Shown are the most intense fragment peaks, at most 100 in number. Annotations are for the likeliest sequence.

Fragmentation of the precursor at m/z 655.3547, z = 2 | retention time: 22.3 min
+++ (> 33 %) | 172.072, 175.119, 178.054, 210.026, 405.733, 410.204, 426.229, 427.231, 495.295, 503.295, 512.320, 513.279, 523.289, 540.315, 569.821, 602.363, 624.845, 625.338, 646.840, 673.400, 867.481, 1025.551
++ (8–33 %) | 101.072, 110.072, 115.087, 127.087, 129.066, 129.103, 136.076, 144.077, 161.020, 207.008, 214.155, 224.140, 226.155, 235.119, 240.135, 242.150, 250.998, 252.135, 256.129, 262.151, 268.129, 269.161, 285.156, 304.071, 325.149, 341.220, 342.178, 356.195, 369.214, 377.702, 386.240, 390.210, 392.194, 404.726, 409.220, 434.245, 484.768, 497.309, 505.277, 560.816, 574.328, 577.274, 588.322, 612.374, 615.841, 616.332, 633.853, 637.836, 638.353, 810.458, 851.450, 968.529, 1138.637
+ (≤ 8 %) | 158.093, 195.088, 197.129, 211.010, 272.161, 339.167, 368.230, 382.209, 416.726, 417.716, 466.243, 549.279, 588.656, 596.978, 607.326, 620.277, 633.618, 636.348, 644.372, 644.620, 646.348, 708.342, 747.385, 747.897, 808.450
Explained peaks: 175.12 is y1 +R | 262.15 is y2 +S | 390.21 is y3 +Q | 503.30 is y4 +L | 602.36 is y5 +V | 673.40 is y6 +A | 810.46 is y7 +H | 405.73 is y7(2+) | 867.48 is y8 +G | 434.25 is y8(2+) | 968.53 is y9 +T | 484.77 is y9(2+) | 1025.55 is y10 +G | 513.28 is y10(2+) | 1138.64 is y11 +L | 569.82 is y11(2+) | 172.07 is b1 +[Carbamyl]-Q | 285.16 is b2 +L | 342.18 is b3 +G | 708.34 is b7 | 158.09 is y1-NH3 | 560.82 is y11-H2O(2+) | 268.13 is b2-NH3 | 325.15 is b3-NH3 | 620.28 is b6-NH3 | 144.08 is a1 | 646.35 is precursor-H2O(2+) | 646.84 is precursor-NH3(2+) | 195.09 is int GH | 214.16 is int LQ-CO | 242.15 is int LQ | 272.16 is int LGT | 341.22 is int VLQ | 101.07 is imm. Q | 110.07 is imm. H
Best candidate: [Carbamyl]-QLGTGHAVLQSR (90%)
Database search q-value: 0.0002
Taxon: Candidatus Nitrospira
Precursor neutral mass: 1308.695 Da

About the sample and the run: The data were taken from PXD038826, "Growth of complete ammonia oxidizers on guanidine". Organism of origin: Candidatus Nitrospira inopinata. Enzyme: trypsin. MS/MS on Q Exactive HF, fragmentation by HCD.